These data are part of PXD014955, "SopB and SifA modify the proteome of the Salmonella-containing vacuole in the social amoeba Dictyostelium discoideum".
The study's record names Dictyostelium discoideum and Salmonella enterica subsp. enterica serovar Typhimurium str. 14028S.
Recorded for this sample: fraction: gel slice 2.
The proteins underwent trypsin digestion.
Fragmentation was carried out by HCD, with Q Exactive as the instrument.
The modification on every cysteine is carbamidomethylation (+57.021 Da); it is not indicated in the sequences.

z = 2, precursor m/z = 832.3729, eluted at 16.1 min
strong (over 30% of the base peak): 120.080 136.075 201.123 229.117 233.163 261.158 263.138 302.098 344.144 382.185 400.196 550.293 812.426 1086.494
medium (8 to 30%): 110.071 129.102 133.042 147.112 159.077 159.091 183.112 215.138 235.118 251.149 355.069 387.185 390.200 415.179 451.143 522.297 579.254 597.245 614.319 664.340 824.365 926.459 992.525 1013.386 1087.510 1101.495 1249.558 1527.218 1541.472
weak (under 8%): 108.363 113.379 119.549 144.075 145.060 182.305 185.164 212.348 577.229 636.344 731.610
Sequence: LDDAYCNPTTIHPF, probability 99%
Modified residues: only the fixed ones
Molecular formula: C74H106N18O24S
Precursor mass error: -2.1 ppm
Matched intensity: 68%
Bonds covered: 9 of 13
Source protein: J domain-containing protein (dnajc13, Q54LZ3)
Protein positions: 1993-2006
Organism: Dictyostelium discoideum
Precursor neutral mass: 1662.731 Da
Peptide ends: one end was not made by the enzyme
Marked peaks: y2 = 263.138; y3 = 400.196; y5 = 614.319; y7 = 812.426; y8 = 926.459; y9 = 1086.494; y10 = 1249.558; b2 = 229.117; b3 = 344.144; b4 = 415.179; y3-H2O = 382.185; a2 = 201.123; a4 = 387.185; internal TI = 215.138; internal HP = 235.118; internal IH = 251.149; internal DDA = 302.098; internal PTTIH = 550.293; imm. H = 110.071; imm. F = 120.080; imm. C(cam) = 133.042; imm. Y = 136.075